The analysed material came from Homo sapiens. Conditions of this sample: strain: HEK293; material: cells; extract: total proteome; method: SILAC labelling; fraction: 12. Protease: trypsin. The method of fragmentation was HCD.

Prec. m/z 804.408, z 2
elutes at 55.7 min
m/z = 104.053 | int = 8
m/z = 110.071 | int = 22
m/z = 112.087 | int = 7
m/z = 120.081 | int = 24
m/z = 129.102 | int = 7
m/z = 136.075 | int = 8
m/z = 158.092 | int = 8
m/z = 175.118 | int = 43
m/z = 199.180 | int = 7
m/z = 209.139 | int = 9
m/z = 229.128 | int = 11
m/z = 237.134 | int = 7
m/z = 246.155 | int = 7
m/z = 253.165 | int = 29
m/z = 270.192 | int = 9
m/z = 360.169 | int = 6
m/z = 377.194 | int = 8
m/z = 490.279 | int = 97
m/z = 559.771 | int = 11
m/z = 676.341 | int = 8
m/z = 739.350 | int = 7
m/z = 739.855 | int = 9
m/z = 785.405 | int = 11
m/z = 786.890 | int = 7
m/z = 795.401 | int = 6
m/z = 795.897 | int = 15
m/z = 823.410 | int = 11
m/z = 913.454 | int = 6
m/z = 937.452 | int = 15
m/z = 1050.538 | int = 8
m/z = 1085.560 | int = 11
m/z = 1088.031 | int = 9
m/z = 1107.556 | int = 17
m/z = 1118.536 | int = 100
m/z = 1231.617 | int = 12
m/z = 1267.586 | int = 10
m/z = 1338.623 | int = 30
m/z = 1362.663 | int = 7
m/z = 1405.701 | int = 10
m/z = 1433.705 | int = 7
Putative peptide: LRAC(+57.02)GLNFADLMAR - 0.99
Molecular formula: C68H114N22O19S2
Matched intensity: 86%
Bond coverage: 11 of 13
Taxon: Homo sapiens
Order not shown by the fragments: L1-R2, A9-D10
Peak annotations: 104.05 M immonium, 112.09 R-NH3 immonium, 120.08 F immonium, 158.09 y1-NH3, 175.12 y1, 229.13 y2-NH3, 246.16 y2, 253.17 b2-NH3, 270.19 b2, 360.17 y3-NH3, 377.19 y3, 490.28 y4, 559.77 b10^2, 676.34 y6, 739.35 y13-NH3^2, 739.86 y13-NH3^2+i, 785.41 b7, 795.40 precursor-H2O^2, 795.90 precursor-NH3^2, 823.41 y7, 937.45 y8, 1050.54 y9, 1107.56 y10, 1118.54 b10, 1231.62 b11, 1267.59 y11, 1338.62 y12, 1362.66 b12, 1405.70 a13, 1433.71 b13